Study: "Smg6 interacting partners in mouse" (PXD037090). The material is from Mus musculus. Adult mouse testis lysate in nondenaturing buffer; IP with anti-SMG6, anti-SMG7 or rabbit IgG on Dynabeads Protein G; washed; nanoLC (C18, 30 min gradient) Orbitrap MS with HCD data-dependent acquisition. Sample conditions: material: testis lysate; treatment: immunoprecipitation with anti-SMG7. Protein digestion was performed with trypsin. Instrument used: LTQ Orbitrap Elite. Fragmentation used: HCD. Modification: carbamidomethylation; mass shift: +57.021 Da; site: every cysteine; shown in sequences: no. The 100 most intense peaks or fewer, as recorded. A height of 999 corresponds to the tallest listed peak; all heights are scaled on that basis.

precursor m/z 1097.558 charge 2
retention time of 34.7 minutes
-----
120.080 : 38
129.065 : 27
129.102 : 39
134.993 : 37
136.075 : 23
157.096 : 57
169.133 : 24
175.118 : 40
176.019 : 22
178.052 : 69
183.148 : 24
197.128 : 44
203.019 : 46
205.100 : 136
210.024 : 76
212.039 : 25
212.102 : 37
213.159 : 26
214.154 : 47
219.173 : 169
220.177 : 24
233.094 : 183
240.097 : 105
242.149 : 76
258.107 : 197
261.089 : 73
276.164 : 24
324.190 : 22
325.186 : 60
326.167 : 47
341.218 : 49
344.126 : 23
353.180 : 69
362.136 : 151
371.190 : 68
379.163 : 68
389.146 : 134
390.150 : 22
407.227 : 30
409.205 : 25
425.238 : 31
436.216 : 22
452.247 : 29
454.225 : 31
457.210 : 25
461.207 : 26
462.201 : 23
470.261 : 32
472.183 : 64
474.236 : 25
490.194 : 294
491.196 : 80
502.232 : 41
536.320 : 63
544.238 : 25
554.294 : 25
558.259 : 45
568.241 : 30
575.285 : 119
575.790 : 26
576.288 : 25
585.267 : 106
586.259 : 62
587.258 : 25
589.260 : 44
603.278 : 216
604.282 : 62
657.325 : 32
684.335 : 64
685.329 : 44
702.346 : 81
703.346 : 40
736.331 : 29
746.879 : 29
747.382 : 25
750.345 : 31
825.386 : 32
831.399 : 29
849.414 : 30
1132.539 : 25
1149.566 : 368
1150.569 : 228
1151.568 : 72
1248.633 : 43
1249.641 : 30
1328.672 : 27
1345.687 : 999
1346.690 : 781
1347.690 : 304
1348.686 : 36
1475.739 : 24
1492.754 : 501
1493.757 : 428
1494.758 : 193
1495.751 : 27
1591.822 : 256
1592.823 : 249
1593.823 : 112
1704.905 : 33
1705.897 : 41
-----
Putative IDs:
1) TMEQIVFPVPNICEFLTR, probability 0.99
PTMs: only the fixed ones | Theoretical neutral mass: 2193.0962 Da | Matched intensity: 85% | Cleavages seen: 12 of 17 | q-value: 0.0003 | Order not fixed by the main ion series: T1-M2, P10-I12, C13-E14, F15-L16
Peaks accounted for: 1345.687 [y11], 1346.690 [y11 iso1], 1492.754 [y12], 1493.757 [y12 iso1], 1149.566 [y9], 1347.690 [y11 iso2], 490.194 [b4], 1591.822 [y13], 1592.823 [y13 iso1], 1150.569 [y9 iso1], 603.278 [b5], 258.107 [internal EQ], 1494.758 [y12 iso2], 233.094 [b2], 362.136 [b3], 205.100 [a2], 389.146 [internal MEQ], 575.285 [y9++], 1593.823 [y13 iso2], 585.267 [b5-H2O], 240.097 [internal EQ-H2O], 702.346 [b6], 491.196 [b4 iso1], 242.149 [internal QI], 261.089 [internal ME], 1151.568 [y9 iso2], 353.180 [internal EQI-H2O], 371.190 [internal EQI], 684.335 [b6-H2O], 472.183 [b4-H2O], 536.320 [y4], 604.282 [b5 iso1], 325.186 [internal PNI], 341.218 [internal QIV], 214.154 [internal QI-CO], 197.128 [internal PV], 1248.633 [y10], 502.232 [internal MEQI], 1705.897 [y14 iso1], 703.346 [b6 iso1], 175.118 [y1], 120.080 [imm. F], 212.102 [internal PN], 1348.686 [y11 iso3], 1704.905 [y14], 470.261 [internal EQIV], 825.386 [y6], 849.414 [b7], 1249.641 [y10 iso1], 746.879 [y12++], 831.399 [b7-H2O], 1495.751 [y12 iso3], 1328.672 [y11-NH3], 575.790 [y9++ iso1], 213.159 [internal IV], 576.288 [y9++ iso2], 747.382 [y12++ iso1], 1132.539 [y9-NH3], 276.164 [y2], 1475.739 [y12-NH3], 169.133 [internal PV-CO], 344.126 [b3-H2O], 462.201 [a4], 390.150 [internal MEQ iso1]